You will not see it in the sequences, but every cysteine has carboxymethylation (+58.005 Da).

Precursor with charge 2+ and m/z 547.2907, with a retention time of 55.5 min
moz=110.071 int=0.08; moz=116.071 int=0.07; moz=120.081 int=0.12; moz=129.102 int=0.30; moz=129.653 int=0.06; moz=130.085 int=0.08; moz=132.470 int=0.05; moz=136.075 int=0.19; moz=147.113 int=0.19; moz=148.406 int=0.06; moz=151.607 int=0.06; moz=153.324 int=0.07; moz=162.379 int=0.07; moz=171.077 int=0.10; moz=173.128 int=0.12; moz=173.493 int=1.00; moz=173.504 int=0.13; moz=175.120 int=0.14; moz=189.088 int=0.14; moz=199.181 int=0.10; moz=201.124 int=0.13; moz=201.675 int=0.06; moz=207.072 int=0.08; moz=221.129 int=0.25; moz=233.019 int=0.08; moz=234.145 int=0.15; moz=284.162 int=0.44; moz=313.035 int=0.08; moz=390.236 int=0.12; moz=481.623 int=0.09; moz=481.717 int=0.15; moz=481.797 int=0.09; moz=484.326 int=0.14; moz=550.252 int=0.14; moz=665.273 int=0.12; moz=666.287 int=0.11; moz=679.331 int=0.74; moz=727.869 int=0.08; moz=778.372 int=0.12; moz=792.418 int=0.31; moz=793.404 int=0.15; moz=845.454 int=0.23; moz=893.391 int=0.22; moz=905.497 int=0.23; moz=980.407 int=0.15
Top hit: STLISSDGVSK - very high, 99%
PTMs: none
Molecular formula: C45H80N12O19
Monoisotopic mass: 1092.5663 Da
Bonds covered: 6 of 10
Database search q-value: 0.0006
Protein match: FYVE, RhoGEF and PH domain-containing protein 6 (FGD6, Q6ZV73)
Protein's organism: Homo sapiens
Precursor neutral mass: 1092.567 Da
Order not shown by the fragments: S1-T2, S5-D7, G8-V9
Fragment matches:
y7: 679.331
b3-H2O: 284.162
y8: 792.418
y1-H2O: 129.102
y9: 905.497
y1: 147.113
y2: 234.145
b2: 189.088
y4: 390.236
b2-H2O: 171.077
y1-NH3: 130.085

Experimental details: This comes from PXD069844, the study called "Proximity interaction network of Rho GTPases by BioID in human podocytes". The sample under study is from Homo sapiens. The peptides result from digestion with trypsin. Spectra from Orbitrap Fusion.